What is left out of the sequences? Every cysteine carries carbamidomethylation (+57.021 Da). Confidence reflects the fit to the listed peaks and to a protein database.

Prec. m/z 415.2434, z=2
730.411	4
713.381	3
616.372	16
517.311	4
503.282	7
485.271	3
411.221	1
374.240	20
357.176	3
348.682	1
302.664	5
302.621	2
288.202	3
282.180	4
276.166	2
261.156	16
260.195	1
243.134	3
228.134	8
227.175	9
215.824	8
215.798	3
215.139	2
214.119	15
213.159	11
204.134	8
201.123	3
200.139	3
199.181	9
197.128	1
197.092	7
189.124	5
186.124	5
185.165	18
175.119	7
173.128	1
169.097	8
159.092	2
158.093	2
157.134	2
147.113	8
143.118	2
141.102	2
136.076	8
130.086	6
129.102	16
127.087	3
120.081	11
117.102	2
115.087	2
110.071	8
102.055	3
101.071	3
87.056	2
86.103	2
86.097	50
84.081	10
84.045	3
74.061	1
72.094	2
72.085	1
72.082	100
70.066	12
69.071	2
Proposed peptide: VNLELGGK [99%]
Mods: none; Chemical formula: C36H64N10O12; Precursor mass error: +2.1 ppm; Bond coverage: 7 of 7; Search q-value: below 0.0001; Source protein: Aldehyde dehydrogenase mitochondrial (EmuJ_000389100, A0A068Y3K4)
Peak identities: 147.113 is y1; 204.134 is y2; 261.156 is y3; 374.240 is y4; 503.282 is y5; 616.372 is y6; 730.411 is y7; 214.119 is b2; 129.102 is y1-H2O; 130.086 is y1-NH3; 485.271 is y5-H2O; 713.381 is y7-NH3; 197.092 is b2-NH3; 186.124 is a2; 200.139 is internal NL-CO; 215.139 is internal LE-CO; 228.134 is internal NL; 243.134 is internal LE; 357.176 is internal NLE; 72.082 is immonium V; 84.045 is immonium E-H2O; 84.081 is immonium K-NH3; 86.097 is immonium L/I; 87.056 is immonium N; 102.055 is immonium E

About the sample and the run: Sampled organism(s): Echinococcus multilocularis. The sample: material: metacestode vesicle tissue; method: nanoLC C18, Q Exactive, data-dependent label-free. Protease: trypsin. Acquired with HCD fragmentation.